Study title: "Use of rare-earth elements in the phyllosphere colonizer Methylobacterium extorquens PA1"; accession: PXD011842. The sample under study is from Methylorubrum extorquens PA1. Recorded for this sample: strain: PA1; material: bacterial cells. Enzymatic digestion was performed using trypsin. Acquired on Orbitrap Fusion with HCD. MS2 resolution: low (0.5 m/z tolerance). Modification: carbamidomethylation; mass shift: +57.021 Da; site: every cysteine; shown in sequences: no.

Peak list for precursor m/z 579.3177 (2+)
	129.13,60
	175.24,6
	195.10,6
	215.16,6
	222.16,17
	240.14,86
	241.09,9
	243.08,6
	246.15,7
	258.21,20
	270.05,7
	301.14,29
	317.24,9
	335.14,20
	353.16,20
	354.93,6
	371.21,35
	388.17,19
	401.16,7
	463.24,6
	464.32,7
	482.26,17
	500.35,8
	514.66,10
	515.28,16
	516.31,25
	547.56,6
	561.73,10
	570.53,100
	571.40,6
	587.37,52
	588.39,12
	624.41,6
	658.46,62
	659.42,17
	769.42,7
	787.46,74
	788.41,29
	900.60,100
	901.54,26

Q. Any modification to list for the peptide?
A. Modifications to report: none.

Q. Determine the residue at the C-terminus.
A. Arginine, written R.

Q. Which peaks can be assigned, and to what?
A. 570.53 precursor-H2O²⁺, 900.60 y9, 240.14 b2-H2O, 787.46 y8, 658.46 y7, 587.37 y6, 371.21 b3, 788.41 y8 iso1, 901.54 y9 iso1, 516.31 y5, 353.16 b3-H2O, 258.21 b2, 388.17 y4, 659.42 y7 iso1, 482.26 b4-H2O, 588.39 y6 iso1, 317.24 y3, 500.35 b4, 246.15 y2, 769.42 y8-H2O, 175.24 y1, 624.41 b6-H2O

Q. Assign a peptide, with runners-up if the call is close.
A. {"EKLEAAQAAAR": "confident"}

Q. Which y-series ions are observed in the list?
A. y1, y2, y3, y4, y5, y6, y7, y8 and y9.

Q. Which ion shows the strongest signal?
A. m/z 570.53: precursor-H2O²⁺, the whole peptide after loss of water.